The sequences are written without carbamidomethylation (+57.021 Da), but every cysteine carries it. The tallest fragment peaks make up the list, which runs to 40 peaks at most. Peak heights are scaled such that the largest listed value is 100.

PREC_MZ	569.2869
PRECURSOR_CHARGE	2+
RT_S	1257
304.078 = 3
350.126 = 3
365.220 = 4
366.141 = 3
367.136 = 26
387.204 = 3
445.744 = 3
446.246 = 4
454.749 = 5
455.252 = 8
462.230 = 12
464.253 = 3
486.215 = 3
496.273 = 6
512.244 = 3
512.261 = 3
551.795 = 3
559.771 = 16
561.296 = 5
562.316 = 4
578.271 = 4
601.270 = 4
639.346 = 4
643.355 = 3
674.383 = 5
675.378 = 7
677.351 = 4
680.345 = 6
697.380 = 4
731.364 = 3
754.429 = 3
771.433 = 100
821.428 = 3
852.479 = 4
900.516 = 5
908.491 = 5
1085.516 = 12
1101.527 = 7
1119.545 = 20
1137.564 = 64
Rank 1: NDHPLVGETR (prob. 99%)
Modified residues: none | Chemical formula: C47H76N16O17 | Calculated mass: 1136.5574 Da | Mass error: +1.6 ppm | Intensity explained: 61% | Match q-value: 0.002 | Source protein: Acetyl ornithine aminotransferase (CCNA_03233, A0A0H3CBV1) | Position in protein: 369-378 | Precursor neutral mass: 1136.559 Da | Order not shown by the fragments: G7-R10
Peak assignments: [(367.136, "b3+"), (387.204, "y3-H2O+"), (445.744, "y8-H2O++"), (454.749, "y8++"), (462.230, "y4+"), (496.273, "PLVGE internal"), (512.261, "y9++"), (561.296, "y5+"), (674.383, "y6+"), (771.433, "y7+"), (908.491, "y8+"), (1137.564, "p+")]

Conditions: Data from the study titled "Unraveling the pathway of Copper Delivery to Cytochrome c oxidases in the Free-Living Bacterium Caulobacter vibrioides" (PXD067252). The specimen is from Caulobacter vibrioides NA1000. The sample: strain: NA1000; material: whole cells. enzyme=trypsin. Acquisition was done on timsTOF Pro.